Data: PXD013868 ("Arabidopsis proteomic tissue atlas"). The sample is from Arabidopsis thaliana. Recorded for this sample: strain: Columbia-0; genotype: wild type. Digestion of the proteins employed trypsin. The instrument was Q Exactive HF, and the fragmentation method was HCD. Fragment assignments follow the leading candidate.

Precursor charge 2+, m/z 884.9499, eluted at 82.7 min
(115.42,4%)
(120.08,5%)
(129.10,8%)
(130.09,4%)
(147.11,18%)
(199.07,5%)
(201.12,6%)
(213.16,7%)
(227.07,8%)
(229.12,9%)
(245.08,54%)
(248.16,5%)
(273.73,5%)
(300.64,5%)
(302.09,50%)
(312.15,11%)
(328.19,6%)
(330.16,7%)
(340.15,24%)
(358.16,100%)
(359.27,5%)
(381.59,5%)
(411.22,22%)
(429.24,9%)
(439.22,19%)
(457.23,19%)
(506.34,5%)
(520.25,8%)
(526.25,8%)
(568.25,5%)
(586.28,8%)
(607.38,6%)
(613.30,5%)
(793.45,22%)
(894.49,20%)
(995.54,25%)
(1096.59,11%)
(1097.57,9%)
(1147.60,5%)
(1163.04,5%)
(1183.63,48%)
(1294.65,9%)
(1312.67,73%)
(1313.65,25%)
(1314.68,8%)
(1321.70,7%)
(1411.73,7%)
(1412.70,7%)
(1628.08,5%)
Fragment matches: y1 (147.11); y3 (359.27); y4 (506.34); y5 (607.38); y7 (793.45); y8 (894.49); y9 (995.54); y10 (1096.59); y11 (1183.63); y12 (1312.67); y13 (1411.73); b2 (245.08); b3 (358.16); b4 (457.23); b5 (586.28); y1-H2O (129.10); y1-NH3 (130.09); y12-H2O (1294.65); b2-H2O (227.07); b3-H2O (340.15); b4-H2O (439.22); a3 (330.16); a4 (429.24); internal DL-CO (201.12); internal LV (213.16); internal DL (229.12); internal DLV (328.19); F immonium (120.08)
Proposed peptide: EDLVESTTTGETFLVK, 99%
Calculated mass: 1767.8778 Da
Matched intensity: 72%